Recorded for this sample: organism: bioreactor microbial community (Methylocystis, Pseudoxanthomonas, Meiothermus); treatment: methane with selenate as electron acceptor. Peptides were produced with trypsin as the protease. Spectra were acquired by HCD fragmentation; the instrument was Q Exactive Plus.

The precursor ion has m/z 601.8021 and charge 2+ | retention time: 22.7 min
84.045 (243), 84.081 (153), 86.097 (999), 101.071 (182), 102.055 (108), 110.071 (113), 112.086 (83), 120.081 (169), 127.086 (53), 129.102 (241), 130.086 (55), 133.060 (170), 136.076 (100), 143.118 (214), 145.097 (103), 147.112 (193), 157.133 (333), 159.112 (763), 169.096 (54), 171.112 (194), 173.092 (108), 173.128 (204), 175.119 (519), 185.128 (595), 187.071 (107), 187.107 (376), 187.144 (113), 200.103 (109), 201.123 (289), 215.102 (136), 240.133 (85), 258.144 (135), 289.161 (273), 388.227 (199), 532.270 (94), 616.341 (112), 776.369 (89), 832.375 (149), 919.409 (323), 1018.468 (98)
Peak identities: 175.119 y1 +R, 532.270 y4 +ELD, 832.375 y8, 919.409 y9 +S, 1018.468 y10 +V, 185.128 b2 +LA, 157.133 a2, 240.133 int. AVS-H2O, 258.144 int. AVS, 84.045 immonium E-H2O, 86.097 immonium L/I, 102.055 immonium E, 112.086 immonium R-NH3
Potential peptides:
- LAVSGAGDELDR (90%)
Elemental formula: C49H83N15O20
Theoretical neutral mass: 1201.5939 Da
Precursor mass error: -3.5 ppm
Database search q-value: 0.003
Protein match: histidine kinase (LMG27198_29610, A0A9W6LT35)